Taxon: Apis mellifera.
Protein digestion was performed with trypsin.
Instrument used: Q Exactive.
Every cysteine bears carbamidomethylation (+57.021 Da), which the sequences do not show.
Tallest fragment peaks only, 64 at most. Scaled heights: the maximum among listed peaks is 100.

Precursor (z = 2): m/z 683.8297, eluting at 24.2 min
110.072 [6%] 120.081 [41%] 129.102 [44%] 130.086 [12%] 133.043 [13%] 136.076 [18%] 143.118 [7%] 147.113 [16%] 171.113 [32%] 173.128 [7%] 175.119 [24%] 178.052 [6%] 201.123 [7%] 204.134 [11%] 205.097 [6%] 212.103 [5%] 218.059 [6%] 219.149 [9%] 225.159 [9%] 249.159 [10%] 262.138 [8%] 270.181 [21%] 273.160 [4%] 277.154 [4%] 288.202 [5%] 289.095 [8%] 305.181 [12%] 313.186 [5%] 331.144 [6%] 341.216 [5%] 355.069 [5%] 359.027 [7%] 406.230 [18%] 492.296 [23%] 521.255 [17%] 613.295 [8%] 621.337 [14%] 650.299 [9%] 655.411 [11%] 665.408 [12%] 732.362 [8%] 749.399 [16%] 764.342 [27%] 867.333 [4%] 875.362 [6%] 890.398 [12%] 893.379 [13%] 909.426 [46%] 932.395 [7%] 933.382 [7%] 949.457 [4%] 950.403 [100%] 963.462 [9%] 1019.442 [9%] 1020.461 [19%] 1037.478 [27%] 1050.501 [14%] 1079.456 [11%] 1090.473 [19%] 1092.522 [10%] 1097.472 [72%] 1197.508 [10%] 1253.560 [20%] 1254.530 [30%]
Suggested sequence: IGVFGENEDTTGK
Est. probability: 0.99
Monoisotopic mass: 1365.6412 Da
Precursor mass error: +2.6 ppm
Intensity explained: 51%
From protein: Calcium-transporting ATPase (410371, A0A7M7GXB9)
Organism: Apis mellifera
Observed mass: 1365.645 Da
Marked peaks: 147.11 [y1], 204.13 [y2], 305.18 [y3], 406.23 [y4], 521.26 [y5], 650.30 [y6], 764.34 [y7], 893.38 [y8], 950.40 [y9], 1097.47 [y10], 1253.56 [y12], 171.11 [b2], 270.18 [b3], 129.10 [y1-18], 130.09 [y1-17], 932.40 [y9-18], 933.38 [y9-17], 1079.46 [y10-18], 143.12 [a2], 205.10 [internal-FG], 120.08 [F immonium]
Likely also present: IGCQCQEGFLR, charge 2, m/z 684.31; its peaks: 175.12 [y1], 288.20 [y2], 331.14 [b3], 621.34 [y5], 909.43 [y7], 1037.48 [y8], 1197.51 [y9], 1254.53 [y10]